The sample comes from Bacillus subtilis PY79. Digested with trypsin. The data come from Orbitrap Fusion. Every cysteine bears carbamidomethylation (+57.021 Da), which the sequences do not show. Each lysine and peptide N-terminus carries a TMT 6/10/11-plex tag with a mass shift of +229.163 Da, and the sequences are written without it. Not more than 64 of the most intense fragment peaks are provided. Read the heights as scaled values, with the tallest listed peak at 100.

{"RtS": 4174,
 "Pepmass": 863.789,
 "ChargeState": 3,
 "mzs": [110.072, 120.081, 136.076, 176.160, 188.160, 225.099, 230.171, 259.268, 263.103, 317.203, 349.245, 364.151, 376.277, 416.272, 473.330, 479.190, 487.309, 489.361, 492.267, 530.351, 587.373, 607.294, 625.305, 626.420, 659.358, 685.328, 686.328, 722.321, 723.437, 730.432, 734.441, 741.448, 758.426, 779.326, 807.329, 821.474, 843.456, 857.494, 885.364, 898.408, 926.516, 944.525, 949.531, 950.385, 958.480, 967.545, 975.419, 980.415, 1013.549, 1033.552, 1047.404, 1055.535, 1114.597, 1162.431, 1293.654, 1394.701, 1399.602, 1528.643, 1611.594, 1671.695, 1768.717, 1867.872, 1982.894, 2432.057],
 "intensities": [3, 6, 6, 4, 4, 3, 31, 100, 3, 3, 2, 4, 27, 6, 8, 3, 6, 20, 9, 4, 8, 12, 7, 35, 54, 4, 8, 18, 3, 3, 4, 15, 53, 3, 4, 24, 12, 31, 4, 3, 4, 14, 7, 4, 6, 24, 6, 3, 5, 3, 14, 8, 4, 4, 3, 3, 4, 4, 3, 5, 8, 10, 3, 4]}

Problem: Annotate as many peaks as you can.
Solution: 376.28 -> y1, 489.36 -> y2, 626.42 -> y3, 741.45 -> y4, 967.55 -> y6, 317.20 -> b1, 416.27 -> b2, 487.31 -> b3, 659.36 -> b5, 758.43 -> b6, 857.49 -> b7, 944.53 -> b8, 1394.70 -> b12, 723.44 -> y4-H2O, 949.53 -> y6-H2O, 1293.65 -> y9-NH3, 926.52 -> b8-H2O, 1013.55 -> b9-H2O, 1114.60 -> b10-H2O, 730.43 -> a6, 263.10 -> FD internal, 364.15 -> TFD internal, 479.19 -> PEN[+0.9840]H internal, 110.07 -> imm H, 120.08 -> imm F, 230.17 -> cleaved tag

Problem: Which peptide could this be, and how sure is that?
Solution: SVAGDVVSSTFDEVPEN[+0.9840]HIK 0.99

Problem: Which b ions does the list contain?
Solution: b1, b2, b3, b5, b6, b7, b8 and b12.